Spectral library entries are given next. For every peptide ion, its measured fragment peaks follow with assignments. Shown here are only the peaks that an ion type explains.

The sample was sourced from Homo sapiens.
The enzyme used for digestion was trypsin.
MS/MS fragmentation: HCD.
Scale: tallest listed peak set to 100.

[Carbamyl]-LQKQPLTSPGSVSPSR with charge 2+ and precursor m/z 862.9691
129.1022 40 a(1)
157.0966 10 b(1)
175.1184 4 y(1)
257.1607 17 a(2)
285.1545 17 b(2)
359.2060 4 y(3)
413.2521 3 b(3)
523.3005 14 b(4)-18
524.2863 14 b(4)-17
541.3105 12 b(4)
786.4099 16 y(8)
873.4399 13 y(9)
974.4868 6 y(10)
1167.6016 11 y(12)-17
1184.6252 100 y(12)
1295.6561 7 y(13)-17
1312.6814 14 y(13)
Chance of being right: 99%

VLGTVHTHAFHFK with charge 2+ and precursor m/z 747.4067
110.0719 51 immonium H
129.1025 20 y(1)-18
147.1129 19 y(1)
185.1654 60 a(2)
213.1603 38 b(2)
270.1818 18 b(3)
285.1346 30 FH internal
294.1822 100 y(2)
353.2192 40 b(4)-18
371.2301 24 b(4)
431.2404 42 y(3)
452.2880 20 b(5)-18
503.7538 23 y(8)-18^2+
512.7597 32 y(8)^2+
578.3112 30 y(4)
600.8192 68 b(11)^2+
607.3597 26 b(6)
632.3265 23 y(5)-17
641.3328 75 y(11)^2+
649.3509 26 y(5)
674.3525 25 b(12)^2+
688.8626 23 y(12)-18^2+
697.8706 36 y(12)^2+
738.3990 71 precursor-18^2+
786.4064 51 y(6)
887.4555 63 y(7)
916.5059 27 b(9)
1006.5049 16 y(8)-18
1024.5173 88 y(8)
1063.5699 52 b(10)
1123.5907 28 y(9)
1200.6339 37 b(11)
1281.6495 50 y(11)
Chance of being right: 99%

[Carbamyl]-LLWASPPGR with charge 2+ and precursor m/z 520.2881
129.1022 58 a(1)
157.0971 60 b(1)
159.0916 100 immonium W
175.1189 20 y(1)
185.0920 4 SP internal
230.1286 6 WA-28 internal
258.1236 8 WA internal
270.1812 24 b(2)
272.1758 8 LW-28 internal
300.1706 9 LW internal
312.1665 10 y(3)-17
329.1931 12 y(3)
409.2193 29 y(4)-17
426.2458 50 y(4)
456.2602 4 b(3)
495.2674 6 y(5)-18
513.2780 58 y(5)
566.3048 18 y(6)-18
584.3150 86 y(6)
752.3845 7 y(7)-18
770.3954 55 y(7)
883.4796 8 y(8)
Chance of being right: 99%